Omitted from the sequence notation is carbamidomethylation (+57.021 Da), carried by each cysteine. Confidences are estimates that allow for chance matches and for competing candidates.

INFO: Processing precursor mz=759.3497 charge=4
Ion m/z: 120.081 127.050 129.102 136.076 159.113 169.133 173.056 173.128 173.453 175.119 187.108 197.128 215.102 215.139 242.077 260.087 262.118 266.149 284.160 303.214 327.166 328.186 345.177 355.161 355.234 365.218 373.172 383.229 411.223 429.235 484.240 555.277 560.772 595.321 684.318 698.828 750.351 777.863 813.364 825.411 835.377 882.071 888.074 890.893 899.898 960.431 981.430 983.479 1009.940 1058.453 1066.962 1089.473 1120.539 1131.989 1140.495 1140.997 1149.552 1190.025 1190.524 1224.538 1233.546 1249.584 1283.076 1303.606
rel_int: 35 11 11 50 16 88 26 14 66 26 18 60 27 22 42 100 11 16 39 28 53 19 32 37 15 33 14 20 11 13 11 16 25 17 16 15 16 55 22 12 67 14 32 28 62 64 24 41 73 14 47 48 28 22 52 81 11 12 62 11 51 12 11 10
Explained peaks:
120.081: immonium F
136.076: immonium Y
159.113: int. VS-CO
169.133: int. PV-CO
173.056: b2
175.119: y1
187.108: int. VS
197.128: int. PV
242.077: b3-H2O
260.087: b3
262.118: int. FN
266.149: int. PVS-H2O
284.160: int. PVS
303.214: y2
345.177: a4
355.161: b4-H2O
373.172: b4
383.229: int. PVSV
560.772: y9 2+
595.321: y4
698.828: y11 2+
777.863: y13 2+
825.411: y6
835.377: y14 2+
888.074: y23 3+
890.893: y15-H2O 2+
899.898: y15 2+
981.430: y16 2+
983.479: y8
1009.940: y17 2+
1058.453: y18-NH3 2+
1066.962: y18 2+
1120.539: y9
1131.989: y19-NH3 2+
1140.495: y19 2+
1140.997: y19 2+ isotope
1190.025: y20 2+
1224.538: y21-H2O 2+
1233.546: y21 2+
1249.584: y10
1283.076: y22 2+
Proposed sequence: GDSLPVSVFNGYEDGTFEHGTTEYEKR
Chance of being right: 0.99
Modifications: none
Intensity explained: 71%
Backbone bonds with an ion: 21 of 26
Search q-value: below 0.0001
Protein match: Pyruvate-ferredoxin/flavodoxin oxidoreductase (por, A0AA86AQI5)
Protein positions: 653-679
Protein's organism: Sulfurospirillum multivorans
Neutral mass: 3033.370 Da

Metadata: Species in the dataset: Sulfurospirillum multivorans and Sulfurospirillum cavolei NBRC 109482. Sample details: material: cells; extract: crude extract, short SDS gel cleanup. Digestion of the proteins employed trypsin. The mass spectrometer used was Orbitrap Fusion, with HCD as the fragmentation method.